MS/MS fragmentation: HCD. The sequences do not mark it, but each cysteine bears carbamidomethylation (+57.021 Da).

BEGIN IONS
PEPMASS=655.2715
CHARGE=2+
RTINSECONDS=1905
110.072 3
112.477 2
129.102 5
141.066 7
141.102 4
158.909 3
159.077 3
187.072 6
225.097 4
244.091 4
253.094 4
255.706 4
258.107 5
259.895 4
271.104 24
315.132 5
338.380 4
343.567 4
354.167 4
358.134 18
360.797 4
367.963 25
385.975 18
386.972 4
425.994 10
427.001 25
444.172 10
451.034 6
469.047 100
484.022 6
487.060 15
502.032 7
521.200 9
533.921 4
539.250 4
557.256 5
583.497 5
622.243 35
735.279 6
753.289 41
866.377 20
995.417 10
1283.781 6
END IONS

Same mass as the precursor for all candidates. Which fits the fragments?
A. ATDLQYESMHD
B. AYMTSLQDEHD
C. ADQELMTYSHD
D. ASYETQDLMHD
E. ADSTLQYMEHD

Option C, ADQELMTYSHD. Match counts for b and y ions: 1 for A, 1 for B, 11 for C, 2 for D and 2 for E.

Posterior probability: 99%
Explained peaks: 753.289 -> y6; 622.243 -> y5; 271.104 -> y2; 866.377 -> y7; 358.134 -> y3; 995.417 -> y8; 444.172 -> b4; 521.200 -> y4; 735.279 -> y6-H2O; 187.072 -> b2; 315.132 -> b3; 557.256 -> b5; 258.107 -> int QE; 539.250 -> b5-H2O; 225.097 -> int SH; 253.094 -> y2-H2O; 244.091 -> int DQ; 159.077 -> a2; 110.072 -> H immonium